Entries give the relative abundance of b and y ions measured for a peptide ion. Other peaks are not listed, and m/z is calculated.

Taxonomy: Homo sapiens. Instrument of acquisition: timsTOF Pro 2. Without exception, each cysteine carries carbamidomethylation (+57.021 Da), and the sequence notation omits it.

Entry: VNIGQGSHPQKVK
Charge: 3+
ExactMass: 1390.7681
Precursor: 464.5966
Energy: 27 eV
mz: [440.754, 533.294, 599.388, 646.857, 736.446, 880.500, 1065.580]
intensity: [999, 272, 623, 869, 688, 130, 467]
annotation: ["y8^2+", "y10^2+", "y5", "y12^2+", "y6", "y8", "y10"]

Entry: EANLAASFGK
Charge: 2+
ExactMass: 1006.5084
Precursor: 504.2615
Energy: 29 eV
mz: [204.134, 315.130, 351.203, 428.214, 438.235, 499.251, 509.272, 580.309, 657.320, 693.393, 807.436, 878.473]
intensity: [156, 56, 315, 141, 248, 133, 151, 999, 102, 223, 223, 77]
annotation: ["y2", "b3", "y3", "b4", "y4", "b5", "y5", "y6", "b7", "y7", "y8", "y9"]

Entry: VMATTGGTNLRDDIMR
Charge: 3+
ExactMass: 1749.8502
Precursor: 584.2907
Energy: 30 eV
mz: [231.116, 419.243, 534.270, 624.312, 649.297, 674.836, 725.359, 760.878, 805.398, 826.398, 1217.594]
intensity: [254, 123, 219, 579, 140, 605, 754, 999, 482, 990, 88]
annotation: ["b2", "y3", "y4", "y11^2+", "y5", "y12^2+", "y13^2+", "y14^2+", "y6", "y15^2+", "b12"]

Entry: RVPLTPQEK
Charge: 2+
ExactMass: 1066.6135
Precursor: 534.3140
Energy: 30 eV
mz: [466.314, 501.267, 567.361, 602.314, 792.473, 812.451, 921.515]
intensity: [442, 468, 999, 83, 442, 70, 186]
annotation: ["b4", "y4", "b5", "y5", "b7", "y7", "b8"]

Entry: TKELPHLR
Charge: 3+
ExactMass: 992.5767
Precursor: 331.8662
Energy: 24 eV
mz: [213.135, 261.661, 285.168, 288.203, 359.193, 425.262, 522.315, 635.399, 706.388, 764.441]
intensity: [953, 476, 968, 430, 676, 446, 968, 999, 845, 768]
annotation: ["y3^2+", "y4^2+", "b5^2+", "y2", "b3", "y3", "y4", "y5", "b6", "y6"]

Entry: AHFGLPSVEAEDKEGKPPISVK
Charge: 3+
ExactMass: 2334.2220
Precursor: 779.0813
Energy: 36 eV
mz: [209.103, 356.172, 413.193, 477.785, 526.277, 541.832, 543.350, 599.346, 623.330, 627.293, 640.403, 699.385, 710.362, 755.862, 809.430, 825.519, 848.420, 905.483, 938.473, 954.562, 962.025, 990.536, 1002.015, 1064.070, 1082.657]
intensity: [474, 999, 494, 247, 484, 484, 422, 855, 134, 505, 422, 371, 690, 330, 546, 453, 649, 731, 227, 340, 350, 628, 371, 494, 258]
annotation: ["b2", "b3", "b4", "y9^2+", "b5", "y10^2+", "y5", "y11^2+", "b6", "b12^2+", "y6", "y13^2+", "b7", "b14^2+", "b8", "y8", "b16^2+", "y17^2+", "b9", "y9", "y18^2+", "y19^2+", "b19^2+", "y20^2+", "y10"]

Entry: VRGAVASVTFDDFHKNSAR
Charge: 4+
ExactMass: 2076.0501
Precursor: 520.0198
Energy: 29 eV
mz: [313.198, 333.188, 356.696, 384.235, 421.248, 430.230, 447.231, 483.304, 487.744, 545.257, 554.341, 575.326, 618.791, 641.373, 669.315, 712.385, 718.849, 740.441, 762.365, 841.489, 859.453, 974.480, 1089.507, 1236.576, 1337.623]
intensity: [89, 127, 652, 209, 201, 179, 712, 525, 649, 846, 686, 794, 395, 999, 500, 567, 145, 209, 209, 37, 179, 119, 242, 138, 198]
annotation: ["b3", "y3", "y6^2+", "b4", "b9^2+", "y7^2+", "y4", "b5", "y8^2+", "y9^2+", "b6", "y5", "y10^2+", "b7", "y11^2+", "y6", "y12^2+", "b8", "y13^2+", "b9", "y7", "y8", "y9", "y10", "y11"]